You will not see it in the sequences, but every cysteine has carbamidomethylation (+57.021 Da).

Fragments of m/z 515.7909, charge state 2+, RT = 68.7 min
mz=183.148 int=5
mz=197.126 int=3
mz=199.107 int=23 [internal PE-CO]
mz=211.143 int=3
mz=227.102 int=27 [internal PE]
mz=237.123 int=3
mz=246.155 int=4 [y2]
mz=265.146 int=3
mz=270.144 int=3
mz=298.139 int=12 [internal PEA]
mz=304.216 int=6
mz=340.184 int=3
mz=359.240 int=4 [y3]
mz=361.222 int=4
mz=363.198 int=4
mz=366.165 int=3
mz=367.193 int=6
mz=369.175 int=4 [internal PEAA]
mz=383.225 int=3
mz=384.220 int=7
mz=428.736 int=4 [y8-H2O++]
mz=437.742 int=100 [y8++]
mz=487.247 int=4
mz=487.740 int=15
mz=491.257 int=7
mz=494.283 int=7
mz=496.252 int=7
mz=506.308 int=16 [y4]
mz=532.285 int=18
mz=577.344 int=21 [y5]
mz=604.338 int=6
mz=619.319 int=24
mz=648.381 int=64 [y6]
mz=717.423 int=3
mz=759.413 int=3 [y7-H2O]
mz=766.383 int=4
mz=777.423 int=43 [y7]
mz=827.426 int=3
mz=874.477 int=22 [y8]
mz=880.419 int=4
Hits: {"(+43.01)-LPEAAFLAR": "highly likely"}
Modifications: carbamylation on the N-terminus | Chemical formula: C47H75N13O13 | Calculated mass: 1029.5607 Da | Cleavages seen: 7 of 8 | From protein: Coatomer subunit beta' (COPB2, P35606) | Position in protein: 751-759 | Precursor neutral mass: 1029.567 Da | Order taken from the database: A8-R9

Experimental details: Organism(s): Homo sapiens. Sample conditions: strain: BT-474; material: cultured breast cancer cells; extract: full proteome, hydrophilic strong anion exchange fractionation; fraction: 5. The peptides come from proteins digested with trypsin. Fragmentation = HCD.